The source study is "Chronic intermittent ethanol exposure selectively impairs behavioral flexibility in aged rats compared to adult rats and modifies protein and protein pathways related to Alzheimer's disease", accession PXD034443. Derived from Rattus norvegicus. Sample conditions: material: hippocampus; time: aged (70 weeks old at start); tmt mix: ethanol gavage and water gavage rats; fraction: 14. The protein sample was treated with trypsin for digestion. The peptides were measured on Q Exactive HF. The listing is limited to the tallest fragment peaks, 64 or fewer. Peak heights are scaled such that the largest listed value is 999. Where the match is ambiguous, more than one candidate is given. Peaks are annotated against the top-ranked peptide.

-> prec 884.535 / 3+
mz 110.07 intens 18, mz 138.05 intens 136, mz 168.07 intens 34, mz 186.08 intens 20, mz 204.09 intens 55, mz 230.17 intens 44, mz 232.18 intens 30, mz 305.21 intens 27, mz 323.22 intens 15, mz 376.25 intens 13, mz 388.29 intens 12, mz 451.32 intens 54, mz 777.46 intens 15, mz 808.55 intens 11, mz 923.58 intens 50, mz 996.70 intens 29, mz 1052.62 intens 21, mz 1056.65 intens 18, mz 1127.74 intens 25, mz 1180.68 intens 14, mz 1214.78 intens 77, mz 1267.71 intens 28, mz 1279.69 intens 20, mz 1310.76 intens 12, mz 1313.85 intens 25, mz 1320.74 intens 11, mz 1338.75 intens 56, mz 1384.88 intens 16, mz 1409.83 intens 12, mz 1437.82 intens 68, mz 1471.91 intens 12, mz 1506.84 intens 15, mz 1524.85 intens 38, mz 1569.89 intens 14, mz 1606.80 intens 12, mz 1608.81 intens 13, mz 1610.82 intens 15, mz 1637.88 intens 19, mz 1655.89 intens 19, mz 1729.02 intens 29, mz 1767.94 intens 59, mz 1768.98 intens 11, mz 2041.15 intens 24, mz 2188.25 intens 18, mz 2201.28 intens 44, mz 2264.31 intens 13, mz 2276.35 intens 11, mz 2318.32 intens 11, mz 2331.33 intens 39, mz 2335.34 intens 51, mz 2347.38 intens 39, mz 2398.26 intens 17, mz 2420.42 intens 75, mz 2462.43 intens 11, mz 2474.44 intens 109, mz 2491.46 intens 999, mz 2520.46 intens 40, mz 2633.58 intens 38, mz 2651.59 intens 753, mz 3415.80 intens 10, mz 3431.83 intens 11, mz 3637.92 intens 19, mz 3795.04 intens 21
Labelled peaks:
451.32	y(1)
996.70	y(3)
1127.74	y(4)
1214.78	y(5)
1313.85	y(6)
1384.88	y(7)
1471.91	y(8)
1729.02	y(10)
2276.35	y(12)
376.25	b(1)
808.55	b(2)
923.58	b(3)
1052.62	b(4)
1180.68	b(5)
1267.71	b(6)
1338.75	b(7)
1437.82	b(8)
1524.85	b(9)
1655.89	b(10)
1768.98	b(11)
2201.28	b(12)
1320.74	b(7)-H2O
1506.84	b(9)-H2O
1637.88	b(10)-H2O
1310.76	a(7)
1409.83	a(8)
2651.59	precursor
305.21	intact tag
Likeliest peptide: (tmtpro)-AK(tmtpro)DEQSAVSMLK(tmtpro)K(tmtpro)
Assignment confidence: confident, 99%
Alternative assignments: none found
Modifications: a TMTpro tag on the N-terminus, a TMTpro tag on K2, a TMTpro tag on K12 and a TMTpro tag on K13; Molecular formula: C92[13C]28H207N21[15N]8O33S; Calculated mass: 2650.5834 Da; Bond coverage: 12 of 12; Source protein: Spectrin beta chain (Sptbn1, A6JQC5); Measured neutral mass: 2650.583 Da; Stretches of unproven order: none